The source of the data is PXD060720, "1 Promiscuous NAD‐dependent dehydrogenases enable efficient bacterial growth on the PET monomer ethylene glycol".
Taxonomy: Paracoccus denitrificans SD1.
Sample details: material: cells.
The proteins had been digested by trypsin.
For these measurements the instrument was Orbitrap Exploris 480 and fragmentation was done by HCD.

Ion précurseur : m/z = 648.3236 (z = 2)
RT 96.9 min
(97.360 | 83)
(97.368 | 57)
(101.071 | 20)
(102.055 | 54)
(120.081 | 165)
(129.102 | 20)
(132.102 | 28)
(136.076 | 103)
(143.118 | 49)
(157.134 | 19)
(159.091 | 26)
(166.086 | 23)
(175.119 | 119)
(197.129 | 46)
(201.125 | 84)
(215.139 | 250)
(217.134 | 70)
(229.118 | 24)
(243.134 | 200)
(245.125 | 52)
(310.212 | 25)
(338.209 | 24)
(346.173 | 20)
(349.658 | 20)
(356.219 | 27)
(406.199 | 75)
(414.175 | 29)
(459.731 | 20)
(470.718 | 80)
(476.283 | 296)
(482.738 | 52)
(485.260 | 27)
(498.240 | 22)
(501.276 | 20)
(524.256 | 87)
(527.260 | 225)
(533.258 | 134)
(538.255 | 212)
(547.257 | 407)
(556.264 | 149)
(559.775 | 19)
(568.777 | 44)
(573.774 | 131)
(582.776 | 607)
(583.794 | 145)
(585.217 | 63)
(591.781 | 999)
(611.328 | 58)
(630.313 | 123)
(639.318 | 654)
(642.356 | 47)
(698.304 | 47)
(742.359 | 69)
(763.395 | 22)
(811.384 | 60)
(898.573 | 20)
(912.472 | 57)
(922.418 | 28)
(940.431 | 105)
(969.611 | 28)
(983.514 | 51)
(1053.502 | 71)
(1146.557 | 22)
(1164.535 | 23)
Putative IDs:
- ELIEIISGAEAL plus a calcium ion in place of two protons (+37.947 Da), site not determined [75%]
Observed mass: 1294.633 Da
Peak labels:
(97.360 | 83) = ?
(97.368 | 57) = ?
(101.071 | 20) = ?
(102.055 | 54) = a1
(120.081 | 165) = ?
(129.102 | 20) = ?
(132.102 | 28) = y1
(136.076 | 103) = ?
(143.118 | 49) = ?
(157.134 | 19) = ?
(159.091 | 26) = ?
(166.086 | 23) = ?
(175.119 | 119) = ?
(197.129 | 46) = ?
(201.125 | 84) = ?
(215.139 | 250) = a2
(217.134 | 70) = ?
(229.118 | 24) = ?
(243.134 | 200) = b2
(245.125 | 52) = ?
(310.212 | 25) = ?
(338.209 | 24) = b3-H2O
(346.173 | 20) = ?
(349.658 | 20) = ?
(356.219 | 27) = b3
(406.199 | 75) = ?
(414.175 | 29) = ?
(459.731 | 20) = ?
(470.718 | 80) = ?
(476.283 | 296) = ?
(482.738 | 52) = ?
(485.260 | 27) = b4
(498.240 | 22) = ?
(501.276 | 20) = ?
(524.256 | 87) = ?
(527.260 | 225) = ?
(533.258 | 134) = ?
(538.255 | 212) = ?
(547.257 | 407) = ?
(556.264 | 149) = ?
(559.775 | 19) = ?
(568.777 | 44) = ?
(573.774 | 131) = ?
(582.776 | 607) = ?
(583.794 | 145) = ?
(585.217 | 63) = y6
(591.781 | 999) = ?
(611.328 | 58) = ?
(630.313 | 123) = ?
(639.318 | 654) = precursor-H2O²⁺
(642.356 | 47) = ?
(698.304 | 47) = y7
(742.359 | 69) = ?
(763.395 | 22) = ?
(811.384 | 60) = y8
(898.573 | 20) = ?
(912.472 | 57) = ?
(922.418 | 28) = y9-H2O
(940.431 | 105) = y9
(969.611 | 28) = ?
(983.514 | 51) = ?
(1053.502 | 71) = y10
(1146.557 | 22) = ?
(1164.535 | 23) = b11